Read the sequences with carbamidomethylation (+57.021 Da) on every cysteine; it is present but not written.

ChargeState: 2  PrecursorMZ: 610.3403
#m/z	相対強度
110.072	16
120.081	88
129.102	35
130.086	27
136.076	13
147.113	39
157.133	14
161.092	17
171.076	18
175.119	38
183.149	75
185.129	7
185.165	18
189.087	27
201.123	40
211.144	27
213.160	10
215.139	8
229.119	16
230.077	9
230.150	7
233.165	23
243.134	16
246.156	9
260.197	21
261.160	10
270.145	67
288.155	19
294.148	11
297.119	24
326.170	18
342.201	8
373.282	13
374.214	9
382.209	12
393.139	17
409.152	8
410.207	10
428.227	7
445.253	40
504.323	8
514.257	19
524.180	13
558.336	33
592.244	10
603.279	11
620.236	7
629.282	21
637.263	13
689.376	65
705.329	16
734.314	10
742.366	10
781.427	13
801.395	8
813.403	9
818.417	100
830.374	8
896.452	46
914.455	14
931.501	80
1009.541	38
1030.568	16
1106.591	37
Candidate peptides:
#1 LPLDNYMLLK: confident
Formula: C57H94N12O15S; Calculated monoisotopic mass: 1218.6682 Da; Precursor error: -1.8 ppm; Backbone bonds with an ion: 8 of 9; Measured neutral mass: 1218.666 Da; Residues the ladder does not order: N5-Y6
Peak annotations: y1 = 147.113 | y2 = 260.197 | y3 = 373.282 | y4 = 504.323 | y6 = 781.427 | y7 = 896.452 | y8 = 1009.541 | y9 = 1106.591 | b2 = 211.144 | y1-H2O = 129.102 | y1-NH3 = 130.086 | b7-NH3 = 830.374 | a2 = 183.149 | int(PLD) = 326.170 | int(DNY) = 393.139 | int(NYM) = 409.152 | int(DNYM) = 524.180 | int(PLDNY) = 603.279 | int(PLDNYM) = 734.314 | Imm-Y = 136.076

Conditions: The study covers Spodoptera frugiperda and Trichoplusia ni. The sample was digested using trypsin. Fragment peaks have been charge-reduced to 1+ wherever their charge could be determined.